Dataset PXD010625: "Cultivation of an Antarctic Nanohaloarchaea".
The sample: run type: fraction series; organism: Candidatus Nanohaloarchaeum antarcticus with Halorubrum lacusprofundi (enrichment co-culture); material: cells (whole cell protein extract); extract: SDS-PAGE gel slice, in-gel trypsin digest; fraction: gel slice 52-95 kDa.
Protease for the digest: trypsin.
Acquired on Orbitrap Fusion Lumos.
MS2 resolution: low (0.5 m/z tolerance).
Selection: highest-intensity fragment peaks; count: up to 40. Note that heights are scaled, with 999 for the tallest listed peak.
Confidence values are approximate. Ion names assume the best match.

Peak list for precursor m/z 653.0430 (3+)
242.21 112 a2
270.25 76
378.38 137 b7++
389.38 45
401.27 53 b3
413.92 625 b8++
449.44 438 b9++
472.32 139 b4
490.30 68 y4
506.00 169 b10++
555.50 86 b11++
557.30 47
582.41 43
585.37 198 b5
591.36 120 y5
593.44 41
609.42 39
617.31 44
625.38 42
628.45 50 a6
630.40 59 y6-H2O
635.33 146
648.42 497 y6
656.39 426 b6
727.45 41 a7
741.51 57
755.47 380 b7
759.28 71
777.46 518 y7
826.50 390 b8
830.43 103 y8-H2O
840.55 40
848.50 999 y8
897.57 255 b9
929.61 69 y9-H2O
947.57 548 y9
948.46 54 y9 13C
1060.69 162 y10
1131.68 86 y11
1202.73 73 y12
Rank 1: [Carbamidomethyl]-IVMALAVAALVAEGTTTIR
Conf.: 65%
Lower-ranked matches: IVM[Carbamidomethyl]ALAVAALVAEGTTTIR [5%]
Neutral mass: 1956.107 Da